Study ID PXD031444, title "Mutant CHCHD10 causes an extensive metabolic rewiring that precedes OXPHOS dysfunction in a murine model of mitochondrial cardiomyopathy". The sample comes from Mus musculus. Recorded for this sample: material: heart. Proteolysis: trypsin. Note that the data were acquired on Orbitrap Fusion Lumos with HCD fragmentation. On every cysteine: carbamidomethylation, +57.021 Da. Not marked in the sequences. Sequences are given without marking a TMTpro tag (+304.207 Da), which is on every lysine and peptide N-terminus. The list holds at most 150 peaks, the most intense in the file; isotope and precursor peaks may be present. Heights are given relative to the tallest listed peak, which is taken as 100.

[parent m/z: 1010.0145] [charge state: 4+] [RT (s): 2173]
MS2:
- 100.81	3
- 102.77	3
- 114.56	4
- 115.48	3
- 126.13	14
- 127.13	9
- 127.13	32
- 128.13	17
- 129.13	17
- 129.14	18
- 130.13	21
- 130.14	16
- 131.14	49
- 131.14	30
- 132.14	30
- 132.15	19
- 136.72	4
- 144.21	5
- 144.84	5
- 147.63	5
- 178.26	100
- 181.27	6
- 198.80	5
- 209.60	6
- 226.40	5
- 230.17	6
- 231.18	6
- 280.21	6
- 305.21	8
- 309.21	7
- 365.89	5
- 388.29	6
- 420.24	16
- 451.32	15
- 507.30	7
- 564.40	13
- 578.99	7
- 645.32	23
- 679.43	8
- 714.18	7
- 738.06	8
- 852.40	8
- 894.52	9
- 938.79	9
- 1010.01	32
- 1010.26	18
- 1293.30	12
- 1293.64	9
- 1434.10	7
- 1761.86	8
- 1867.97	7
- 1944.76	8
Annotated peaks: 451.32 y1 | 564.40 y2 | 679.43 y3 | 894.52 y5 | 420.24 b1 | 645.32 b10^2+ | 852.40 b14^2+ | 1010.01 precursor^4+ | 305.21 tag ion | 126.13 tag reporter | 127.13 tag reporter | 127.13 tag reporter | 128.13 tag reporter | 129.13 tag reporter | 129.14 tag reporter | 130.13 tag reporter | 130.14 tag reporter | 131.14 tag reporter | 131.14 tag reporter | 132.14 tag reporter | 132.15 tag reporter | 1010.26 precursor^4+ iso1
Interpretation: DSRPSQAAGDNQGDEAKEQTFSGGTSQDIK - 0.60